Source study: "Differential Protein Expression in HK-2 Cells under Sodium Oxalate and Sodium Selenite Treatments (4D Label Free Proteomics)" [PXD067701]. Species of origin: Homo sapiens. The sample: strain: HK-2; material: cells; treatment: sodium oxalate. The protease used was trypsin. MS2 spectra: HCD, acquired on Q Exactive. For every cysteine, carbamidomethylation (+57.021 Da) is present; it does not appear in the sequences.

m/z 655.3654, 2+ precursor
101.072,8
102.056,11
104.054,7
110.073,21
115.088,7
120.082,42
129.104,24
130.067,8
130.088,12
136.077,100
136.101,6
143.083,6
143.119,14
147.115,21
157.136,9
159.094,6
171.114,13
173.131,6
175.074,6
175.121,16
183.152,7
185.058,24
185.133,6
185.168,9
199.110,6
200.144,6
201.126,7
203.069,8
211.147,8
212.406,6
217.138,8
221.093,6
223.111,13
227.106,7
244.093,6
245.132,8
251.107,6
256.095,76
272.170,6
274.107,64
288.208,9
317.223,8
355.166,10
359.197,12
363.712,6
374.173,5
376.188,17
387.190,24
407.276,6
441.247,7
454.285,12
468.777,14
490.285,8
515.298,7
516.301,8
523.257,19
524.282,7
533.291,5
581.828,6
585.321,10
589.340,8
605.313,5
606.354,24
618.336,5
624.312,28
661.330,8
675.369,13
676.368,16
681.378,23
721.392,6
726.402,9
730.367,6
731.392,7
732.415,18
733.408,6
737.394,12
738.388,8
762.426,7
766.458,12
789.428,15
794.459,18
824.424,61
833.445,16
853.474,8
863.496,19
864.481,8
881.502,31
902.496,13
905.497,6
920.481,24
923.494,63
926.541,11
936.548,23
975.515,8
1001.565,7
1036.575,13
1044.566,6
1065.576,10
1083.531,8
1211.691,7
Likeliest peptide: FPEPLHVFAPR, 85%; alternatively none of these, 15%
Formula: C64H92N16O14 | Calculated monoisotopic mass: 1308.6979 Da | Mass error: +14.0 ppm | Share of listed intensity explained: 15% | Bonds covered: 8 of 10 | Organism: Homo sapiens | Precursor neutral mass: 1308.716 Da
Ions assigned:
175.12 y(1)
272.17 y(2)
490.29 y(4)
589.34 y(5)
726.40 y(6)
363.71 y(6)^2+
936.55 y(8)
468.78 y(8)^2+
1065.58 y(9)
533.29 y(9)^2+
581.83 y(10)^2+
245.13 b(2)
374.17 b(3)
524.28 y(9)-H2O^2+
217.14 a(2)
102.06 immonium E
110.07 immonium H
120.08 immonium F